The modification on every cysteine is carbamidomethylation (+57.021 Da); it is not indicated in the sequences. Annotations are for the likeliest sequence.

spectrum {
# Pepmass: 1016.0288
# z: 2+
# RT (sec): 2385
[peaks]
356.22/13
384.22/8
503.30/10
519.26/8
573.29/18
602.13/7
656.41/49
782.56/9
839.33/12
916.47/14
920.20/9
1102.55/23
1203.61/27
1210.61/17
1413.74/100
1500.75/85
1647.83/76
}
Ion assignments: 656.41 y6; 916.47 y8 +ME; 1102.55 y10 +GE; 1203.61 y11 +T; 1413.74 y13 +PI; 1500.75 y14 +S; 1647.83 y15 +F; 384.22 b5
Top candidate: GVGAVFSPITGEMEPIEIGK (0.90)
Chemical formula: C91H147N21O29S
Calculated mass: 2030.0394 Da
Precursor mass error: +1.8 ppm
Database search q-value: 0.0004
Observed mass: 2030.043 Da
Residues the ladder does not order: G1-V5, P8-I9, G11-E12, M13-E14, P15-K20

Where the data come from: Species: Arabidopsis thaliana. Proteolysis was carried out with trypsin. Spectra were acquired on Q Exactive.